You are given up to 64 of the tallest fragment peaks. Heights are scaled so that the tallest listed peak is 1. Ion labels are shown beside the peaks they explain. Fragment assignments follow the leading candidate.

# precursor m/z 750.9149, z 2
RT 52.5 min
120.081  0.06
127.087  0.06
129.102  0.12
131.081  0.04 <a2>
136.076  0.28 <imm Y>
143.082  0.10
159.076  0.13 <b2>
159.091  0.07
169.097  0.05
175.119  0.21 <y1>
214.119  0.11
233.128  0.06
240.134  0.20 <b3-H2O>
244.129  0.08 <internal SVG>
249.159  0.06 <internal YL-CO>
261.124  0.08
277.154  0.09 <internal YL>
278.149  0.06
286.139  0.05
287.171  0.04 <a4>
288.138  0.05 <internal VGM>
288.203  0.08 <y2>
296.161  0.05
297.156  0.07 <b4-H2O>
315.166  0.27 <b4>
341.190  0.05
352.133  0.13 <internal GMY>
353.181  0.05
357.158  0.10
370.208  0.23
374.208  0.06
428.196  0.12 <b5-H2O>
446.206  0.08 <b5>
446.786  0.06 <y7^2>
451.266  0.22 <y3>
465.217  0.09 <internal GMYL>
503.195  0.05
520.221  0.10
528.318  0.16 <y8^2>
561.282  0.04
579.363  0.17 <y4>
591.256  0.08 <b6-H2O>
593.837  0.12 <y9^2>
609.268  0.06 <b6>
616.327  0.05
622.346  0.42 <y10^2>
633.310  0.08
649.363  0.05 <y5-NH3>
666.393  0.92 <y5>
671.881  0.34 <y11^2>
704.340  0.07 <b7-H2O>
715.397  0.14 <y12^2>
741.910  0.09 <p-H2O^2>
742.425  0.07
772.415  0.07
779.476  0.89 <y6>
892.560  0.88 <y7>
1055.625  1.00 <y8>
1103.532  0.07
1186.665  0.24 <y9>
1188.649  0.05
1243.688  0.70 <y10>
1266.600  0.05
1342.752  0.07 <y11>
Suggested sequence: ASVGMYLISKYIR
Reliability: 99%
Elemental formula: C69H113N17O18S | Precursor mass error: -1.2 ppm | Cleavages seen: 12 of 12 | Species: Homo sapiens | Residues the ladder does not order: none

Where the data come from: Source species: Homo sapiens. Protein cleavage by trypsin. The peptide ions were fragmented by HCD.